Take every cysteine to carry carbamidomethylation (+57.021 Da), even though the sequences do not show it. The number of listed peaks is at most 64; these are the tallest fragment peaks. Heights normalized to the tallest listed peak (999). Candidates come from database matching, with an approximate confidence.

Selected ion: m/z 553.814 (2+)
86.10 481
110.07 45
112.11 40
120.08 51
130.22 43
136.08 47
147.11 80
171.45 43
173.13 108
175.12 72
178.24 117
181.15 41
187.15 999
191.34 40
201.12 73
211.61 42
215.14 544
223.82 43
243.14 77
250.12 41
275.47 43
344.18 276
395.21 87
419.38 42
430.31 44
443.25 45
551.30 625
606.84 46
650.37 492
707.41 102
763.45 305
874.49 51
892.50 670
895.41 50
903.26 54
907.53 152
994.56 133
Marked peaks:
y1: 175.12
y3: 395.21
y5: 551.30
y6: 650.37
y7: 763.45
y8: 892.50
b2: 215.14
b3: 344.18
y8-H2O: 874.49
a2: 187.15
int. LE: 243.14
imm. L/I: 86.10
imm. Y: 136.08
Proposed sequence: TLELVGVGYR
Assignment confidence: near certain
Elemental formula: C50H83N13O15
Monoisotopic mass: 1105.6132 Da
Intensity explained: 76%
Bond coverage: 6 of 9
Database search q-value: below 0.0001
From protein: Large ribosomal subunit protein uL6 (rplF, A0A2A6EDS4)
Protein positions: 90-99
Observed mass: 1105.613 Da
Apparently also in the isolation window: ISSINYLGLK, 2+, precursor 554.32. Ions: y1 147.11, b2 201.12, y4 430.31, y6 707.41, y8 907.53, y9 994.56

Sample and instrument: Sample source (organism): Prevotella intermedia ATCC 25611 = DSM 20706. For digestion, trypsin was used. Instrument: Orbitrap Fusion Lumos.